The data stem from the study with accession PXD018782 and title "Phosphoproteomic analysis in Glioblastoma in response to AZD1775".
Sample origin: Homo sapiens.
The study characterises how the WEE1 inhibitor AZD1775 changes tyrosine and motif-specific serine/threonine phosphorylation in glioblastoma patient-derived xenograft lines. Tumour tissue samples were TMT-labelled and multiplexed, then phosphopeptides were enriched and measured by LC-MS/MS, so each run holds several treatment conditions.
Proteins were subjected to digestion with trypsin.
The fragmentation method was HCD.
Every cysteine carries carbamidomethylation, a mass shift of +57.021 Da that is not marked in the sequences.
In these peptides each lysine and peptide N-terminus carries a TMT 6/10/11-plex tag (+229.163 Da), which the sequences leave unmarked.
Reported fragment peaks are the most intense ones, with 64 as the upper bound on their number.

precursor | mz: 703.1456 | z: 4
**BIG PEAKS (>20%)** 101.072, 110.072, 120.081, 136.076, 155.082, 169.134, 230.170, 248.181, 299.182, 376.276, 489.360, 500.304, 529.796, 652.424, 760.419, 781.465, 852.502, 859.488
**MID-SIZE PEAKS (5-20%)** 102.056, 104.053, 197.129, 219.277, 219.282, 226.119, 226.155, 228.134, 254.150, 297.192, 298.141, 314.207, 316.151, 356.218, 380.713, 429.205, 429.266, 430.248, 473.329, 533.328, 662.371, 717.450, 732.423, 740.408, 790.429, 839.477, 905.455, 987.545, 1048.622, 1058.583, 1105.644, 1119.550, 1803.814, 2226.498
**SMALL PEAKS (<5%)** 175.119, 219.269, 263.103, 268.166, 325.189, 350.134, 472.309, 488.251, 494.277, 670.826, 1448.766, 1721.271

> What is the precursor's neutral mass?
Multiplying (m/z − 1.00728) by 4 gives a neutral mass of 2808.553 Da.

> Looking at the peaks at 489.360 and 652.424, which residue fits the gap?
The step is 163.064; tyrosine (Y) has residue mass 163.063 and matches it.

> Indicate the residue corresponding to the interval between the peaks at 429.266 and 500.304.
Observed difference: 71.038. Matching residue: alanine (A). Residue mass: 71.037.

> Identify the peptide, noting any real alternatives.
AGAAPYVQAFDSLLAGPVAEYLK
ID confidence: confident

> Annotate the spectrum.
101.072: Imm-Q
102.056: Imm-E
120.081: Imm-F
136.076: Imm-Y
155.082: internal GP
169.134: internal PV-CO
197.129: internal PV
226.119: internal AGP
228.134: internal VQ
230.170: whole tag
254.150: internal GPV
263.103: internal FD
268.166: internal PVA
298.141: internal DSL-H2O
314.207: internal SLL
316.151: internal DSL
325.189: internal AGPV
350.134: internal FDS
376.276: y1
429.266: b3
472.309: a4
488.251: internal PYVQ
489.360: y2
500.304: b4
652.424: y3
732.423: a6
760.419: b6
781.465: y4
852.502: y5
859.488: b7
987.545: b8
1048.622: y7
1058.583: b9
1105.644: y8

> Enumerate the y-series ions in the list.
y1, y2, y3, y4, y5, y7 and y8.

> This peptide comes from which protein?
Adenylyl cyclase-associated protein 1 (CAP1, Q01518), residues 38 to 60.

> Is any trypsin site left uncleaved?
Count: 0.

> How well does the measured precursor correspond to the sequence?
The calculated m/z comes out at 703.1440, for an error of +2.3 ppm.